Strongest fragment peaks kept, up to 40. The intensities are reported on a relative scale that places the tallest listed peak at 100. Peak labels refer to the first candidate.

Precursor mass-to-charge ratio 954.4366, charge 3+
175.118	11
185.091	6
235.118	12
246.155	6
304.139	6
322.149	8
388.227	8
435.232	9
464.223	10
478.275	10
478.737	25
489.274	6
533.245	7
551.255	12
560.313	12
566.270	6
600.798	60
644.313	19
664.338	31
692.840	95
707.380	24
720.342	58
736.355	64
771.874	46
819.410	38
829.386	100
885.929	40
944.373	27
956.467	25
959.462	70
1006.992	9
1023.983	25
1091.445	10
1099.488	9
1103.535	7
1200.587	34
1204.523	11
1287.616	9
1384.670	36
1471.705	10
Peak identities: y16++ at 829.386; y13++ at 692.840; y18++ at 959.462; y14++ at 736.355; y11++ at 600.798; y7 at 720.342; y15++ at 771.874; y17++ at 885.929; y8 at 819.410; y13 at 1384.670; y11 at 1200.587; b7 at 664.338; b9 at 944.373; y19++ at 1023.983; y9++ at 478.737; y9 at 956.467; y12++ at 644.313; b6 at 551.255; y6 at 560.313; int(PH) at 235.118; y1 at 175.118; b11 at 1204.523; b10 at 1091.445; b5 at 464.223; y14 at 1471.705; y12 at 1287.616; y20++ at 1099.488; int(PHSL) at 435.232; int(SPH) at 322.149; y4 at 388.227; y10 at 1103.535; b6-H2O at 533.245; int(SP) at 185.091; y5 at 489.274; int(PSPFH) at 566.270; int(SPH-H2O) at 304.139; y2 at 246.155
Putative IDs:
1. AASPHSLC(triox)EFIDASPSPFHVC(cam)ATAAAR | 0.90
Chemical formula: C122H185N35O41S2
Monoisotopic mass: 2860.2909 Da
Cleavages seen: 21 of 26
Source protein: Probable M18 family aminopeptidase 2 (apeB, I7FLC6)
Organism: Mycolicibacterium smegmatis
Order not fixed by the main ion series: A1-H5

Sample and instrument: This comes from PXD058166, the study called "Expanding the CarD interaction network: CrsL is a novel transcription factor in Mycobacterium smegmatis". This sample is of Mycolicibacterium smegmatis origin. Conditions of this sample: material: cells; genotype: ApeB-FLAG; treatment: anhydrotetracycline induction; dose: 10 ng/mL anhydrotetracycline; time: stationary phase (24 h); medium: Middlebrook 7H9 with 0.2% glycerol and 0.05% Tween 80; extract: anti-FLAG immunoprecipitation eluate. Proteins were proteolysed with trypsin. MS2 spectra: HCD, acquired on Orbitrap Fusion Lumos.